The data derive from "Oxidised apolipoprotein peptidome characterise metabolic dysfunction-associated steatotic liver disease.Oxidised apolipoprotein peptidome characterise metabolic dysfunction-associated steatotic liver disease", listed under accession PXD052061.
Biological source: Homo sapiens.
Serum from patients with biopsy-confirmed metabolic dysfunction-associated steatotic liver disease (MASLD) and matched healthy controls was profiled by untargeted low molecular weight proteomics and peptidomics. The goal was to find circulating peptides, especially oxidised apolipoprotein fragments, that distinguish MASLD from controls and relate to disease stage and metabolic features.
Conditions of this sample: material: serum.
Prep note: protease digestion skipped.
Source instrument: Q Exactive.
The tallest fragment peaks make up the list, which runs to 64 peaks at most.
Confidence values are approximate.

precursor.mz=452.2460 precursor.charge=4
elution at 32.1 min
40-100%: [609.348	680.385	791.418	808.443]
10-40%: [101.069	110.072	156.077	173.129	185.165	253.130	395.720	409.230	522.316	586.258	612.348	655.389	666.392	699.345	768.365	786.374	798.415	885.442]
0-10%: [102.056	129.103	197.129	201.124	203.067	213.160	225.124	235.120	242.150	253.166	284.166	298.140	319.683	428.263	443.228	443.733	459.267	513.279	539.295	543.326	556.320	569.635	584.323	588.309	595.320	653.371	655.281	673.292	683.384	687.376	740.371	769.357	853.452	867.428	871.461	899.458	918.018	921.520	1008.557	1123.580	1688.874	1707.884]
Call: VLRENADSLQASLRPH
Probability correct: 99%
Modified residues: none
Molecular formula: C76H128N26O25
Monoisotopic mass: 1804.9544 Da
Bonds covered: 13 of 15
Protein's organism: Homo sapiens
Observed mass: 1804.955 Da
Matched peaks:
| m/z | ion |
|---|---|
| 102.056 | imm(E) |
| 110.072 | imm(H) |
| 156.077 | y1 |
| 173.129 | internal SL-CO |
| 185.165 | a2 |
| 201.124 | internal SL |
| 203.067 | internal DS |
| 213.160 | b2 |
| 235.120 | y2-H2O |
| 242.150 | internal LQ |
| 253.130 | y2 |
| 395.720 | y7-H2O++ |
| 409.230 | y3 |
| 428.263 | internal ASLR |
| 443.228 | b8++ |
| 513.279 | internal LREN |
| 522.316 | y4 |
| 569.635 | y15+++ |
| 595.320 | b5-NH3 |
| 609.348 | y5 |
| 612.348 | b5 |
| 655.389 | a6 |
| 680.385 | y6 |
| 683.384 | b6 |
| 791.418 | y7-NH3 |
| 798.415 | b7 |
| 808.443 | y7 |
| 867.428 | b8-H2O |
| 885.442 | b8 |
| 921.520 | y8 |
| 1008.557 | y9 |
| 1123.580 | y10 |
| 1688.874 | y15-H2O |